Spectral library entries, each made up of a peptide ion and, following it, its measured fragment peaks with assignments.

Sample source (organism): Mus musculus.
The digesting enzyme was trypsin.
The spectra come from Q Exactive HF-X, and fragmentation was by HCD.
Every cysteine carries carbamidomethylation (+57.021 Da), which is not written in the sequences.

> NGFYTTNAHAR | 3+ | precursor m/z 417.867
1) 102.055 | 13%
2) 110.071 | 27% imm(H)
3) 120.081 | 65% imm(F)
4) 129.102 | 50%
5) 130.086 | 15%
6) 136.076 | 100% imm(Y)
7) 147.112 | 13%
8) 157.132 | 23%
9) 158.092 | 13% y1-NH3
10) 172.071 | 14% b2
11) 175.119 | 97% y1
12) 199.179 | 14%
13) 216.942 | 37%
14) 216.970 | 13%
15) 217.122 | 13%
16) 246.155 | 31% y2
17) 303.914 | 17%
18) 303.954 | 14%
19) 316.659 | 13%
20) 325.662 | 13%
21) 335.170 | 17% y6++
22) 345.222 | 24%
23) 350.859 | 18%
24) 383.212 | 14% y3
25) 385.698 | 28% y7++
26) 400.191 | 27%
27) 401.175 | 16%
28) 412.205 | 22%
29) 434.737 | 38%
30) 454.244 | 13% y4
31) 467.226 | 18% y8++
32) 474.266 | 47%
33) 487.260 | 13%
34) 568.288 | 27% y5
35) 575.272 | 19%
36) 586.801 | 14%
37) 603.306 | 16%
38) 669.334 | 27% y6
39) 770.387 | 28% y7
40) 777.348 | 15%
Estimated confidence: 0.99

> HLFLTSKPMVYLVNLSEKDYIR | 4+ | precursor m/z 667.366
1) 110.072 | 42% imm(H)
2) 120.081 | 37% imm(F)
3) 129.102 | 69%
4) 136.076 | 18% imm(Y)
5) 175.119 | 21% y1
6) 201.105 | 13%
7) 202.082 | 38%
8) 216.134 | 14%
9) 223.156 | 34% a2
10) 229.100 | 17%
11) 251.150 | 52% b2
12) 328.169 | 13% int PMV
13) 398.220 | 15% b3
14) 451.267 | 15% y3
15) 518.292 | 14%
16) 566.295 | 13% y4
17) 582.812 | 17%
18) 603.308 | 26%
19) 613.996 | 24% y15+++
20) 656.344 | 60%
21) 658.378 | 19%
22) 663.358 | 13%
23) 682.436 | 12%
24) 716.399 | 16%
25) 721.865 | 39%
26) 749.433 | 15%
27) 756.908 | 22% y12++
28) 757.409 | 28% y12++ M+1
29) 773.430 | 13%
30) 778.886 | 66%
31) 806.104 | 14% y20+++
32) 806.440 | 44% y13++
33) 818.437 | 12%
34) 836.400 | 88%
35) 871.962 | 14% y14++
36) 901.920 | 100%
37) 904.475 | 12%
38) 910.454 | 30%
39) 920.489 | 44% y15++
40) 1137.592 | 18% y9
Estimated confidence: 0.99